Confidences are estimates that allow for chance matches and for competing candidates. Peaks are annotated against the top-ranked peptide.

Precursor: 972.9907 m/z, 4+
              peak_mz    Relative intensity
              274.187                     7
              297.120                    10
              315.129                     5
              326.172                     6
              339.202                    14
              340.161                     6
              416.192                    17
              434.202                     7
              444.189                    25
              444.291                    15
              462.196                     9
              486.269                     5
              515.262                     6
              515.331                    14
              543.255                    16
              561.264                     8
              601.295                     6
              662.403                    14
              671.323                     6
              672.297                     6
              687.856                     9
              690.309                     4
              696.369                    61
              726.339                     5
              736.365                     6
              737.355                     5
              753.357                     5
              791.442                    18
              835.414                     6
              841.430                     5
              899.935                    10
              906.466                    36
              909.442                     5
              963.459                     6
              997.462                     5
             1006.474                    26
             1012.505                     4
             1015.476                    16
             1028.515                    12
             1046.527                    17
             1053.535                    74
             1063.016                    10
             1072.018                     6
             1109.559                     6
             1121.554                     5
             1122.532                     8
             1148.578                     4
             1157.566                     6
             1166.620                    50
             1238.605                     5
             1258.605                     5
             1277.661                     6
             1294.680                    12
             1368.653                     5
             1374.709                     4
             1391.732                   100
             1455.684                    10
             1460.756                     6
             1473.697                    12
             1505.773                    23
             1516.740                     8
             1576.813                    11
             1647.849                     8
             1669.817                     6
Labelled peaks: {"y(2)+ +VR": 274.187, "y(4)+ +GL": 444.291, "y(5)+ +A": 515.331, "y(6)+ +F": 662.403, "y(7)+ +E": 791.442, "y(8)+ +D": 906.466, "y(9)+ +F": 1053.535, "y(10)+ +L": 1166.620, "y(11)+ +Q": 1294.680, "y(12)+ +P": 1391.732, "y(12)++": 696.369, "y(13)+ +N": 1505.773, "y(14)+ +A": 1576.813, "y(15)+ +A": 1647.849, "b(4)+": 315.129, "b(5)+ +F": 462.196, "b(6)+ +V": 561.264, "b(7)+ +E": 690.309, "b(10)+ +SIR": 1046.527, "b(12)+ +PD": 1258.605, "b(14)+ +QS": 1473.697, "b(14)++": 737.355, "b(16)+ +PV": 1669.817, "b(16)++": 835.414, "b(17)++ +E": 899.935, "b(20)++ +SGS": 1015.476, "b(21)++ +I": 1072.018, "b(22)++ +V": 1121.554, "y(11)-NH3+": 1277.661, "y(12)-NH3+": 1374.709, "y(12)-NH3++": 687.856, "b(4)-H2O+": 297.120, "b(5)-H2O+": 444.189, "b(6)-H2O+": 543.255, "b(7)-H2O+": 672.297, "b(10)-H2O+": 1028.515, "b(13)-H2O+": 1368.653, "b(14)-H2O+": 1455.684, "b(20)-H2O++": 1006.474, "b(21)-H2O++": 1063.016, "a(5)+": 434.202, "PVE internal": 326.172, "PQL internal": 339.202, "NPQ internal": 340.161, "ESIR internal": 486.269, "PQLFD internal": 601.295}
Candidates:
* EAGGFVESIRPDQSPVESGSIVAANPQLFDEFAGLVR (confidence 0.99)
Mods: none
Calculated monoisotopic mass: 3887.9330 Da
Precursor mass error: +0.2 ppm
Share of listed intensity explained: 87%
Cleavages seen: 24 of 36
From protein: Inositol-1-monophosphatase (Pden_0707, A1AZX5)
Location: 223-259
Organism: Paracoccus denitrificans
Residues whose order the peaks leave open: E1-G4, S8-R10, P11-D12, Q13-S14, P15-V16, S18-S20, G34-L35, V36-R37

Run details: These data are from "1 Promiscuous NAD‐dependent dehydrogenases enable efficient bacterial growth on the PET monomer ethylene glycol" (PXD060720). The biological material was derived from Paracoccus denitrificans SD1. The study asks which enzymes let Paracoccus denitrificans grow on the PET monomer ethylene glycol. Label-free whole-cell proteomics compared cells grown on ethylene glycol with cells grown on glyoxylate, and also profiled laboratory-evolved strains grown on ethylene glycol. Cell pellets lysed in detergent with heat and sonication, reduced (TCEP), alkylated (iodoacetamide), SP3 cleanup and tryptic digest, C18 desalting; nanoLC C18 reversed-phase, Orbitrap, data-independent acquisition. Sample conditions: material: cells. For digestion, trypsin was used. These are HCD spectra acquired on Orbitrap Exploris 480.